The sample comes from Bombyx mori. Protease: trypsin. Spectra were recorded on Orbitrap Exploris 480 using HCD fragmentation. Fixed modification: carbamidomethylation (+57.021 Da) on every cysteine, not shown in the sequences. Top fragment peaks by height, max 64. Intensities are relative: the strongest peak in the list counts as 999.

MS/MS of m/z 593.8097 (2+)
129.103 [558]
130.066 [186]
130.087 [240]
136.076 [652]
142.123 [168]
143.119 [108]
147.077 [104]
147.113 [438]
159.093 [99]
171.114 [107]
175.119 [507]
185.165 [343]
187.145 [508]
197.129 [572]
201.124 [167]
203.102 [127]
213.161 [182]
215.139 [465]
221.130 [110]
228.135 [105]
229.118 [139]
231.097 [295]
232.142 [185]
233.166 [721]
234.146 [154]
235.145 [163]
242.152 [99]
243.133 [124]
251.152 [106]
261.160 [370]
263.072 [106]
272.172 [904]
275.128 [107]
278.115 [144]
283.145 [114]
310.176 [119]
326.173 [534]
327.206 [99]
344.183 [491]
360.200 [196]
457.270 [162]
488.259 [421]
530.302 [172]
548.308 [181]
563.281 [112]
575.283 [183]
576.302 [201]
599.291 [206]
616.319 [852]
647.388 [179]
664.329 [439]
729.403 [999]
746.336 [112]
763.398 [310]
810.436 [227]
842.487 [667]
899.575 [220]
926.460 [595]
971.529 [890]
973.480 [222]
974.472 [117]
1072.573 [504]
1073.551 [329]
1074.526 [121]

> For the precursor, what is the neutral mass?
1185.605 Da, from (m/z − 1.00728) × 2.

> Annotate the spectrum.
[(147.113, "y1+"), (563.281, "y5+"), (664.329, "y6+"), (763.398, "y7+"), (926.460, "y8+"), (261.160, "b2+"), (129.103, "y1-H2O+"), (130.087, "y1-NH3+"), (233.166, "a2+"), (136.076, "Imm-Y")]

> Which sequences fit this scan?
  IFYVTNNSTK - very strong

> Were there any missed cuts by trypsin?
No missed sites.